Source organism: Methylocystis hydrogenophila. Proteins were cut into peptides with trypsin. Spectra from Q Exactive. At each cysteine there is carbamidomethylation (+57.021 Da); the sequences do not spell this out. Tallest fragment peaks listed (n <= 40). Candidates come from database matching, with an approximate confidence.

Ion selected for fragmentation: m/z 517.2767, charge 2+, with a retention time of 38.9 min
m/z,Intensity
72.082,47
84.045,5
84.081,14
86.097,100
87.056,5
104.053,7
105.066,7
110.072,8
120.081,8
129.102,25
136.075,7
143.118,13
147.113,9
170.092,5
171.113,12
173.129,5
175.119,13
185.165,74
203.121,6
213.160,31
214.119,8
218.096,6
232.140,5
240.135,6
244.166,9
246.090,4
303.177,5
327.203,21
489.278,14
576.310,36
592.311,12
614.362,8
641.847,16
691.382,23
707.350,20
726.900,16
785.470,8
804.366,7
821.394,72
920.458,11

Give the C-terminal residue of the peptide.
Arginine, symbol R.

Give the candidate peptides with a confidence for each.
IVNMSSVAGR (confidence 99%)

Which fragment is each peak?
72.082 imm V; 86.097 imm L/I; 87.056 imm N; 104.053 imm M; 143.118 internal VA-CO; 171.113 internal VA; 175.119 y1; 185.165 a2; 213.160 b2; 214.119 internal VN; 218.096 internal NM-CO; 232.140 y2; 246.090 internal NM; 303.177 y3; 327.203 b3; 489.278 y5; 576.310 y6; 707.350 y7; 804.366 y8-NH3; 821.394 y8; 920.458 y9

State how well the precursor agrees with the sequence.
Calculated m/z: 517.2766; error: +0.2 ppm.

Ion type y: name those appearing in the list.
y1, y2, y3, y5, y6, y7, y8 and y9.

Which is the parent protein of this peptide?
SDR family oxidoreductase (EHO51_11915, A0A3G8M682, Methylocystis rosea), residues 141 to 150; it is shared, with other genes numbering 3.

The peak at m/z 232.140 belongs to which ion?
m/z 232.140 is identified as y2, representing the last 2 residues (GR), charge 1+.